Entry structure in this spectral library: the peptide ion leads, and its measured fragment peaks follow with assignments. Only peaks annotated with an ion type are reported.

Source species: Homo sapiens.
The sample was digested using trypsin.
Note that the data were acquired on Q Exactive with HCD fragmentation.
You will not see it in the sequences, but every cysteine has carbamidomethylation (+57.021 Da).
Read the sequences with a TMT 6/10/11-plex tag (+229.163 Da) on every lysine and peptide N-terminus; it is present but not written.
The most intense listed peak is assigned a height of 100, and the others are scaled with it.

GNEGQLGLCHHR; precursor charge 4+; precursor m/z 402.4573
133.043 21 imm(C(cam))
143.118 28 int LG-CO
158.092 15 y1-NH3
171.112 8 int LG
175.119 100 y1
186.087 12 int GQ
225.122 15 y3++
230.170 84 cleaved tag
259.197 8 a1
275.125 8 int HH
287.192 38 b1
295.151 11 y2-NH3
298.097 10 int CH
305.138 23 y4++
312.178 54 y2
361.679 8 y5++
373.240 37 a2
390.190 40 y6++
446.731 9 y7++
449.237 52 y3
502.283 24 a3
530.277 50 b3
569.288 8 b4-H2O
587.299 27 b4
592.238 8 y4-NH3
609.267 61 y4
687.363 12 a5
715.357 12 b5
722.356 13 y5
779.373 31 y6
Confidence in the match: high, 99%

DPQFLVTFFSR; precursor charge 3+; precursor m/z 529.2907
120.081 87 imm(F)
158.092 7 y1-NH3
173.129 2 int VT-CO
175.119 17 y1
183.113 3 int VT-H2O
185.165 3 int LV-CO
201.124 4 int VT
207.113 3 int FS-CO
213.160 1 int LV
221.128 17 int TF-CO
226.119 4 int PQ
230.170 10 cleaved tag
231.113 2 int TF-H2O
233.165 3 int FL-CO
235.108 6 int FS
245.124 12 y2-NH3
249.123 9 int TF
261.160 2 int FL
262.151 7 y2
267.149 7 int FF-CO
295.144 3 int FF
345.197 58 b1
373.187 2 int PQF
392.193 13 y3-NH3
396.192 2 int TFF
409.219 16 y3
442.250 11 b2
538.279 1 y4-H2O
539.262 3 y4-NH3
542.313 24 a3
556.288 22 y4
570.309 100 b3
639.327 2 y5-H2O
640.314 2 y5-NH3
657.336 47 y5
689.382 32 a4
700.351 3 b4-NH3
717.377 63 b4
738.394 4 y6-H2O
756.404 37 y6
802.466 5 a5
830.461 15 b5
869.490 10 y7
1016.559 1 y8
Confidence in the match: high, 99%

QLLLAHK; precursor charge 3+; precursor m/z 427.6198
181.108 4 int AH-CO
209.103 7 int AH
230.170 57 cleaved tag
257.171 47 y2++
292.689 7 y3++
330.234 12 a1
358.229 76 b1
359.251 2 y1-NH3
376.276 93 y1
443.318 14 a2
471.313 100 b2
513.335 46 y2
556.402 10 a3
584.401 70 b3
669.484 2 a4
697.483 29 b4
768.521 10 b5
Confidence in the match: high, 99%

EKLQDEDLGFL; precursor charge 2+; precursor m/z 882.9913
120.081 15 imm(F)
177.102 6 int GF-CO
205.097 3 int GF
230.170 17 cleaved tag
242.150 2 int LQ
244.093 3 int QD
279.170 5 y2
331.219 2 a1
357.177 5 int LQD
359.213 4 b1
536.824 37 b5++
601.345 9 b6++
649.851 3 b7-H2O++
650.351 4 b7-NH3++
658.859 100 b7++
715.401 10 b8++
716.471 4 b2
743.912 24 b9++
817.447 2 b10++
829.551 2 b3
957.610 2 b4
1072.642 6 b5
1316.711 8 b7
1486.822 3 b9
Confidence in the match: high, 99%